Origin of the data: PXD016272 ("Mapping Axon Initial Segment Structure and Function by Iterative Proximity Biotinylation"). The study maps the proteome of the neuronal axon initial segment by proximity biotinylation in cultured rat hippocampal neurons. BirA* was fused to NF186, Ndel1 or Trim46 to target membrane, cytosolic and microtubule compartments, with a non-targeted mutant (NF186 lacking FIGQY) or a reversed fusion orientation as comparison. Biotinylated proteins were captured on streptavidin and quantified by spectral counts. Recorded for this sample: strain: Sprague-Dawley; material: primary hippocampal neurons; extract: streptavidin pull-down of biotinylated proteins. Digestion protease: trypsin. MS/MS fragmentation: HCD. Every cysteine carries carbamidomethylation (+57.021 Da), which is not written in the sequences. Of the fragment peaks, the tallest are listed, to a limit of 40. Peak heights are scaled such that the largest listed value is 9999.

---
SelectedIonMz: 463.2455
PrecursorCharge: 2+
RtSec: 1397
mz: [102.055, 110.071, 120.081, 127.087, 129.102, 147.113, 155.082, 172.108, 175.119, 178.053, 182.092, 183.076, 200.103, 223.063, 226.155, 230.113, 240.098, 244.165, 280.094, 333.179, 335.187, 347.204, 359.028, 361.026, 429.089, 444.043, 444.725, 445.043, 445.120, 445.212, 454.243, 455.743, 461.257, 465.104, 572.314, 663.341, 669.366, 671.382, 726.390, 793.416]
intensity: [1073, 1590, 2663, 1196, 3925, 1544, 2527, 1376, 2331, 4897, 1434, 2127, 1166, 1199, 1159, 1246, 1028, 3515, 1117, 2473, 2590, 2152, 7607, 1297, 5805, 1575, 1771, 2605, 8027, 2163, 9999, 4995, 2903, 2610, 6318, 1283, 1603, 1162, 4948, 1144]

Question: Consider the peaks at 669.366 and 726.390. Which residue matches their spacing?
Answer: Subtraction gives 57.024, which matches the residue mass of glycine (G) (57.021).

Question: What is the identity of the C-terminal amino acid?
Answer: Arginine (R)

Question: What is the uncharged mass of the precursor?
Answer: Applying (m/z − 1.00728) × 2 yields 924.476 Da.

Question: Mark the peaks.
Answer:
* 175.119 = y(1)
* 347.204 = y(3)
* 572.314 = y(5)
* 669.366 = y(6)
* 335.187 = y(6)(2+)
* 726.390 = y(7)
* 200.103 = b(2)
* 182.092 = b(2)-H2O
* 183.076 = b(2)-NH3
* 240.098 = b(3)-NH3
* 172.108 = a(2)
* 454.243 = p-H2O(2+)

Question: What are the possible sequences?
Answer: QAGPPQATR (99%)